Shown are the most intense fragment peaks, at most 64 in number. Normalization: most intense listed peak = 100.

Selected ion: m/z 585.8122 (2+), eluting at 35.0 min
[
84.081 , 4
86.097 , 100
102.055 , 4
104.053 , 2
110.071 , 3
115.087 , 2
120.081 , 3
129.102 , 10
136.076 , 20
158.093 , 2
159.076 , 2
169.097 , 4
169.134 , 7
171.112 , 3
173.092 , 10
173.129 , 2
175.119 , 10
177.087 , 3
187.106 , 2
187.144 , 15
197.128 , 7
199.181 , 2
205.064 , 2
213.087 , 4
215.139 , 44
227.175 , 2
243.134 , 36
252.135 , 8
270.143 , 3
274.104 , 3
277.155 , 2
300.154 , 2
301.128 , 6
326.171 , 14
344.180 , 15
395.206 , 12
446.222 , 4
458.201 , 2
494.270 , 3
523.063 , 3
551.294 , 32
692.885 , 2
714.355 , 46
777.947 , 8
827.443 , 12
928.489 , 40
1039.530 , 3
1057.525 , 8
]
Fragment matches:
  175.12 y1
  395.21 y3
  494.27 y4
  551.29 y5
  714.36 y6
  827.44 y7
  928.49 y8
  1057.53 y9
  243.13 b2
  344.18 b3
  158.09 y1-17
  1039.53 y9-18
  326.17 b3-18
  215.14 a2
  277.16 internal-LY
  86.10 immonium L/I
  102.06 immonium E
  136.08 immonium Y
First choice: IETLYGVGYR - high, 99%
PTMs: none; Elemental formula: C54H83N13O16; Calculated mass: 1169.6081 Da; Intensity explained: 76%; Bond coverage: 8 of 9; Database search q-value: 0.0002; Measured neutral mass: 1169.610 Da; Specificity: one end was not made by the enzyme; Residues whose order the peaks leave open: G8-Y9

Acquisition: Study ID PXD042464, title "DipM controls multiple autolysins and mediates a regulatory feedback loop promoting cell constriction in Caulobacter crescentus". Origin (species): Caulobacter vibrioides. The sample: strain: NA1000 derivative; material: cells; extract: anti-FLAG co-immunoprecipitation after formaldehyde crosslinking. Proteolysis: trypsin. Precursors were fragmented using HCD; instrument: Q Exactive Plus.